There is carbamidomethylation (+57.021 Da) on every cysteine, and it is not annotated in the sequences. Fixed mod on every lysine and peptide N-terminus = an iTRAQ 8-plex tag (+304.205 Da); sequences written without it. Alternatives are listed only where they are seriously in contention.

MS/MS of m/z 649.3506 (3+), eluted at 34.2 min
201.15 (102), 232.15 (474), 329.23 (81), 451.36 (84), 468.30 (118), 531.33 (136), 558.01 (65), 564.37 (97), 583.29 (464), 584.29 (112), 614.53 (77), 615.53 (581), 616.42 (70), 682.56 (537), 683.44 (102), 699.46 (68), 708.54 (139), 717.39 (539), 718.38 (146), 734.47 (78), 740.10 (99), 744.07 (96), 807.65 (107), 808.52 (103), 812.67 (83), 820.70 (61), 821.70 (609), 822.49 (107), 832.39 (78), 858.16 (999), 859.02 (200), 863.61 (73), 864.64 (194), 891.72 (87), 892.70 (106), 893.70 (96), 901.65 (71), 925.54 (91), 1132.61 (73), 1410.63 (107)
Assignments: 232.15 -> y2+ +GR | 531.33 -> y5+ +AID | 717.39 -> y7+ +GE | 832.39 -> y8+ +D | 682.56 -> y10++ +VK | 740.10 -> y11++ +D | 468.30 -> b1+ +Y | 583.29 -> b2+ +D | 558.01 -> b4++ +VK | 615.53 -> b5++ +D | 708.54 -> b7++ +GE | 744.07 -> b8++ +A | 858.16 -> b10++ +ID | 329.23 -> y3-H2O+ | 584.29 -> b2+ isotope | 718.38 -> y7+ isotope
Possible peptides:
1. YDVKDGEAIDGR [almost certain, 99%]
Mods: only the fixed ones
Molecular formula: C70[13C]14H136N22[15N]2O28
Monoisotopic mass: 1945.0366 Da
Error: -3.4 ppm
Intensity explained: 62%
Backbone bonds with an ion: 7 of 11
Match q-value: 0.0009

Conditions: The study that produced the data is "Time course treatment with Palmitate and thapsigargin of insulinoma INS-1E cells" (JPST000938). The sample was obtained from Rattus rattus. Sample conditions: material: INS-1E insulinoma cells; strain: INS-1E. Enzyme used for proteolysis: trypsin. MS instrument: LTQ Orbitrap Velos | fragmentation: CID. Fragment masses are of low resolution, good to about 0.5 m/z.